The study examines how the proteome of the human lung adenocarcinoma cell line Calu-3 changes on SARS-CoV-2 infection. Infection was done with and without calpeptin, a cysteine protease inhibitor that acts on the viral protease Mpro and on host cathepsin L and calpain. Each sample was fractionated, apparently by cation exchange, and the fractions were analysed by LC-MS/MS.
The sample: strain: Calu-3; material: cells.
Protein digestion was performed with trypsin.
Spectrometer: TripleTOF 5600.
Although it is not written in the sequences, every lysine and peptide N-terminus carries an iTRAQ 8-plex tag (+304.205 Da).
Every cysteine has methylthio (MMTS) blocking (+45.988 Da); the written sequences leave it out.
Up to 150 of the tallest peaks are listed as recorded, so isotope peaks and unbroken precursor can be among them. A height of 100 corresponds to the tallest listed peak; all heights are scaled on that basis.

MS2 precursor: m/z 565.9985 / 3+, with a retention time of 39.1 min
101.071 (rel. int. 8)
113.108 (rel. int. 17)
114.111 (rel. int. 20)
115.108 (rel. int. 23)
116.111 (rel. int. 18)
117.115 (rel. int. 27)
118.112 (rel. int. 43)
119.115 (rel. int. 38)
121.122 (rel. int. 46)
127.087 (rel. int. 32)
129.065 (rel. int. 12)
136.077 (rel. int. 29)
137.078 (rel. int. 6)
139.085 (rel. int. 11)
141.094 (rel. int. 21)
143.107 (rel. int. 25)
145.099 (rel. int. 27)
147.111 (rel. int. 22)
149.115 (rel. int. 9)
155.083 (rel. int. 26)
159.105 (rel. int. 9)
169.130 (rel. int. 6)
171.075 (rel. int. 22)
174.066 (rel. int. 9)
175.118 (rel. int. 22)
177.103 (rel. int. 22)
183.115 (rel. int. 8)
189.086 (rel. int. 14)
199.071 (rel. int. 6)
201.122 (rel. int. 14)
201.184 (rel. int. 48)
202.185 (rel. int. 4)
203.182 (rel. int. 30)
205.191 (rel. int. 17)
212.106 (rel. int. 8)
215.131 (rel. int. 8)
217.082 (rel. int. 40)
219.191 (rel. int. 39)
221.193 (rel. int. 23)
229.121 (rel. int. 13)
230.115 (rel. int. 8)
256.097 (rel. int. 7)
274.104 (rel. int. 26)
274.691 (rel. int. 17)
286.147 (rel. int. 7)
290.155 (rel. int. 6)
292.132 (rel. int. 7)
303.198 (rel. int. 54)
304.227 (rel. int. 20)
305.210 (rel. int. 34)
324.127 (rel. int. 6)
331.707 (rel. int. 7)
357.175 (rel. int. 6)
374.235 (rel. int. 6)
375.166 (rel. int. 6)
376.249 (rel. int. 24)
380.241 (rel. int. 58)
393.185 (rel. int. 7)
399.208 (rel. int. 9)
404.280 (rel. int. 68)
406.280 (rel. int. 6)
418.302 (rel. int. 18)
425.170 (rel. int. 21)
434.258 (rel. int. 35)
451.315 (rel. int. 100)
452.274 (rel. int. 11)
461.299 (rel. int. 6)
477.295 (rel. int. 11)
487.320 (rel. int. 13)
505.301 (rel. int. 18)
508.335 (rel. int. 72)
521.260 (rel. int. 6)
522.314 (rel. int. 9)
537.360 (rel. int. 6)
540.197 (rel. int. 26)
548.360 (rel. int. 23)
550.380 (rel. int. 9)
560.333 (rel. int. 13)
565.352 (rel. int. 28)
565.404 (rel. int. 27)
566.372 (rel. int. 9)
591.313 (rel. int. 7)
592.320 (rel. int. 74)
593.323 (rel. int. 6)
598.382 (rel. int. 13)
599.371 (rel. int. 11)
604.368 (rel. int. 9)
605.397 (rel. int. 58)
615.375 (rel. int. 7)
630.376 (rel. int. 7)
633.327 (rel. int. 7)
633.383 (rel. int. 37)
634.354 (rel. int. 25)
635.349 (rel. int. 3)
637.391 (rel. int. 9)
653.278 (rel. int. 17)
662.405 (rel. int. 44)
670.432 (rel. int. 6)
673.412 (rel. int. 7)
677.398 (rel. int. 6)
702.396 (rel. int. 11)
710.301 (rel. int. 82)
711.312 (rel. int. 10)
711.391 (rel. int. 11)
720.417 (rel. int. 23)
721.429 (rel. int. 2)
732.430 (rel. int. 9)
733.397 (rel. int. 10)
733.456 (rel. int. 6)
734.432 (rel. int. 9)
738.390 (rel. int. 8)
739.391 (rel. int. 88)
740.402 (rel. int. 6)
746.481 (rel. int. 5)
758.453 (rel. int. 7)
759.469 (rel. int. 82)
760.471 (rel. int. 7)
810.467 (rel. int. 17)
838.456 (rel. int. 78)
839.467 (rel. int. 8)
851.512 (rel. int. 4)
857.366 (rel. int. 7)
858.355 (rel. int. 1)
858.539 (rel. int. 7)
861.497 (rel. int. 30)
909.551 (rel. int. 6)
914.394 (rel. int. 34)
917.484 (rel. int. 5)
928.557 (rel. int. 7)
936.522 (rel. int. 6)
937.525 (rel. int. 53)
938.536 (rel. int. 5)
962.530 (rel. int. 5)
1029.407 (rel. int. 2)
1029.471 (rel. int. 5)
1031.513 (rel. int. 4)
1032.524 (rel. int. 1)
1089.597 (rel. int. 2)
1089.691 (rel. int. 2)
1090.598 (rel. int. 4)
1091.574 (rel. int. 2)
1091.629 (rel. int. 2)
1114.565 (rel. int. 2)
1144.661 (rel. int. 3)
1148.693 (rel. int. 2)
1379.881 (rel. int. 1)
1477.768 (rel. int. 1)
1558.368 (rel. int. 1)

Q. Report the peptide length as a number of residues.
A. A total of 11 residues.

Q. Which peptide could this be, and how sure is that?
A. {"ATDFVVPGPGK": "99%"}

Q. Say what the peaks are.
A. 113.11 tag reporter, 114.11 tag reporter, 115.11 tag reporter, 116.11 tag reporter, 117.12 tag reporter, 118.11 tag reporter, 119.12 tag reporter, 121.12 tag reporter, 303.20 y3++, 305.21 whole tag, 331.71 y4++, 376.25 b1, 380.24 y5++, 451.32 y1, 477.30 b2, 508.34 y2, 560.33 precursor-NH3+++, 592.32 b3, 593.32 b3 isotope, 605.40 y3, 662.41 y4, 711.39 a4, 739.39 b4, 759.47 y5, 760.47 y5 isotope, 810.47 a5, 838.46 b5, 839.47 b5 isotope, 858.54 y6, 937.53 b6, 938.54 b6 isotope

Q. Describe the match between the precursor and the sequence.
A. Error in ppm: -4.7 (calculated m/z 566.0012).

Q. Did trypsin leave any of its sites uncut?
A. Zero.